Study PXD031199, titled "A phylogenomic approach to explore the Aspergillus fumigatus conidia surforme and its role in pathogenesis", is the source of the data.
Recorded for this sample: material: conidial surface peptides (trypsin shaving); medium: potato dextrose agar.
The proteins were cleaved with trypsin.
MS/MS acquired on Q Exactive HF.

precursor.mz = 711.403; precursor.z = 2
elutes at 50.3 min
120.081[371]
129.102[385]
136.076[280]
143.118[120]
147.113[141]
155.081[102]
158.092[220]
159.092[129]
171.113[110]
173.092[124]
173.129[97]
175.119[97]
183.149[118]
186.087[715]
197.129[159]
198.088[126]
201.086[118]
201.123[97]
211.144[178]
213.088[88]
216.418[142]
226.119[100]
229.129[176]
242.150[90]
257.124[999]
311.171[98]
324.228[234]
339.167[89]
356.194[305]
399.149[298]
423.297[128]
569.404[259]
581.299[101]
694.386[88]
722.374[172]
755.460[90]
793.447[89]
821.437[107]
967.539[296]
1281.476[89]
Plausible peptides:
* NAAVVPDGEPLLVK	confident
Modifications: none; Chemical formula: C64H108N16O20; Monoisotopic mass: 1420.7926 Da; Explained intensity: 67%; Backbone bonds with an ion: 7 of 13; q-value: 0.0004; Order not fixed by the main ion series: N1-A2, P6-D7, G8-E9, P10-V13
Labelled peaks: b3 (257.124), b2 (186.087), y1-H2O (129.102), b4 (356.194), PDGE internal (399.149), y9 (967.539), y5 (569.404), PLL internal (324.228), a2 (158.092), PL internal (211.144), a3 (229.129), VP internal (197.129), y1 (147.113), PLLV internal (423.297), AV-CO internal (143.118), PL-CO internal (183.149), AV internal (171.113), AAV internal (242.150), y7 (755.460), b4-NH3 (339.167), PD internal (213.088)